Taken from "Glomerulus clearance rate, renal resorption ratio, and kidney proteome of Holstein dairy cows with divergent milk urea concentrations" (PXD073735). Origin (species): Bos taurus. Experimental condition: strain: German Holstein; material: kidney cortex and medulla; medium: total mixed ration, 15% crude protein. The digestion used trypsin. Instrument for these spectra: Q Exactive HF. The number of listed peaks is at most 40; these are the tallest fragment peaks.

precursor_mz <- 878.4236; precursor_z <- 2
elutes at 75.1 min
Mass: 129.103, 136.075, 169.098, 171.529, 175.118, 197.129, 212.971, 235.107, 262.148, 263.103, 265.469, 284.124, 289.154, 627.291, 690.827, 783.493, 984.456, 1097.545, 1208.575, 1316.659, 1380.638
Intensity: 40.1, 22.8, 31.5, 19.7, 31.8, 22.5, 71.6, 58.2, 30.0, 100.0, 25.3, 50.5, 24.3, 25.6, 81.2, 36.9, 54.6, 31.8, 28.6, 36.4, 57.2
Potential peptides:
1. DFLPADIQTQFAM[Oxidation]SR | confident
Molecular formula: C77H118N20O25S
Calculated monoisotopic mass: 1754.8298 Da
Matched intensity: 67%
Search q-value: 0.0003
Source protein: Sorting nexin-8 (SNX8, Q2KHV6)
Taxon: Bos taurus
Peaks accounted for:
| m/z | ion |
|---|---|
| 175.118 | y1 |
| 262.148 | y2 |
| 627.291 | y5 |
| 984.456 | y8 |
| 1097.545 | y9 |
| 1380.638 | y12 |
| 690.827 | y12²⁺ |
| 263.103 | b2 |
| 1316.659 | y12-CH4SO |
| 235.107 | a2 |
| 169.098 | internal PA |
| 284.124 | internal PAD |